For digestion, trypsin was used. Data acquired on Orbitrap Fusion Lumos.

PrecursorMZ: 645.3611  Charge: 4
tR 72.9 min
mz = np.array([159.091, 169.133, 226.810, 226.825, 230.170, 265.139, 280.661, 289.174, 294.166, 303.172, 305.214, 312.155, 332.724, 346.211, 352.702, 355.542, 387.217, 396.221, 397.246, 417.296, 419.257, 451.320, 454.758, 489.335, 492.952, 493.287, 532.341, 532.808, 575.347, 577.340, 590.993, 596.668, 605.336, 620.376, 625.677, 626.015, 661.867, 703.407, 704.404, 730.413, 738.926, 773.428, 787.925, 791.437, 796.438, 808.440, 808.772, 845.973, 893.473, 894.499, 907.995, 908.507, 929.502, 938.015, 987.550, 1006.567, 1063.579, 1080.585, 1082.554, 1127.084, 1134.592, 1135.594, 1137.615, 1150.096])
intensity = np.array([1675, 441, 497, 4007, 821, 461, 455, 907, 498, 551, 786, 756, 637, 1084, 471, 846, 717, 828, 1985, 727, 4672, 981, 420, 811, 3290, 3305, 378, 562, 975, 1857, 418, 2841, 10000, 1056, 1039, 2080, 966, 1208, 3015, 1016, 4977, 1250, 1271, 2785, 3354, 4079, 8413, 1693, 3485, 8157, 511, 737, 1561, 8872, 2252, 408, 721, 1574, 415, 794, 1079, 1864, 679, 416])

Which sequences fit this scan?
[TMTpro]-NWVSPVDAIVERDEK[TMTpro]GR - 99%

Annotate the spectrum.
159.091 immonium W, 305.214 whole tag, 312.155 PVD internal, 332.724 y3 2+, 355.542 y6 3+, 397.246 y4 2+, 419.257 b1, 454.758 y5 2+, 492.952 y10 3+, 493.287 y10 3+ iso1, 532.808 y6 2+, 577.340 a2, 596.668 y13 3+, 605.336 b2, 625.677 y14 3+, 626.015 y14 3+ iso1, 703.407 y9 2+, 704.404 b3, 730.413 y10-NH3 2+, 738.926 y10 2+, 773.428 b4-H2O, 787.925 y11-NH3 2+, 791.437 b4, 796.438 y11 2+, 845.973 y12 2+, 893.473 b13 2+, 894.499 y13 2+, 908.507 y5, 929.502 y14-NH3 2+, 938.015 y14 2+, 987.550 b6, 1080.585 y16 2+

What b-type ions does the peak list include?
b1, b2, b3, b4, b6 and b13.

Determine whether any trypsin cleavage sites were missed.
Total missed: 2 (after R12 and K15).